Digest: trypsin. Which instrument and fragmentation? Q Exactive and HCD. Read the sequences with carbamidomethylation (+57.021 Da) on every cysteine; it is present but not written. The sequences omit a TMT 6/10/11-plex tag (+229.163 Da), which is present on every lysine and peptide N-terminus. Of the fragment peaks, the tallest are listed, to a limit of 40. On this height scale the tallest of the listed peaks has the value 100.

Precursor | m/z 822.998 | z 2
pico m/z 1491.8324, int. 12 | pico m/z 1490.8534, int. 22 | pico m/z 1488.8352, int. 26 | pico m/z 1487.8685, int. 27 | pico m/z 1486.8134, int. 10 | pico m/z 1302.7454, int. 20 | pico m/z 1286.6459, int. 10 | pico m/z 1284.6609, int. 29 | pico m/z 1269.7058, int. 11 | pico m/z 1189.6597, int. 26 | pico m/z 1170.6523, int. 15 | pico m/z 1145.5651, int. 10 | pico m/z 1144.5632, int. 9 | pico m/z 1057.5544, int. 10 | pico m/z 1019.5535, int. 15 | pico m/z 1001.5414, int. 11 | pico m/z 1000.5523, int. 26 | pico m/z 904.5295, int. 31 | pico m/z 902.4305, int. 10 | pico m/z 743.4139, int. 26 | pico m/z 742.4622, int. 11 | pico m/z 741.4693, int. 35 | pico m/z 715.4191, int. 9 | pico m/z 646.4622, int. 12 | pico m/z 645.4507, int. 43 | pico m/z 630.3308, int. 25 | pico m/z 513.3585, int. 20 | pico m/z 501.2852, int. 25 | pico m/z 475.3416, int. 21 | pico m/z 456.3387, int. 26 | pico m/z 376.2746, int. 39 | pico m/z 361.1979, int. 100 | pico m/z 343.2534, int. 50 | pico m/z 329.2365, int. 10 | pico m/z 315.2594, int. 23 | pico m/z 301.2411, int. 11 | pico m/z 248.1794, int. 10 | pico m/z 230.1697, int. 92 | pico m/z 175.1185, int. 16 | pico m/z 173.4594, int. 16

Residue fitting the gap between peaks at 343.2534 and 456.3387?
It works out to 113.0853, which fits leucine or isoleucine (L/I) (residue mass 113.0841).

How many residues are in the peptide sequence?
It contains 12 residues.

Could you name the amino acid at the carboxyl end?
Lysine [K].

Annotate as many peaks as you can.
tag ion	230.1697
a1	315.2594
b1	343.2534
y1	376.2746
b2	456.3387
y2	475.3416
b3	513.3585
y4	645.4507
b5	741.4693
y5-H2O	742.4622
y7	904.5295
b8	1000.5523
y8-H2O	1001.5414
y8	1019.5535
b10	1170.6523
y10	1189.6597
y11	1302.7454

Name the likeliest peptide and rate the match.
#1 LIGIDGSDGIVK, near certain, 99%
Apparently also in the isolation window: VGDELPESIDWR/2 at m/z 822.92, with y1 175.1185, y2 361.1979, b3 501.2852, b4 630.3308, b5 743.4139, y7 902.4305, y9 1144.5632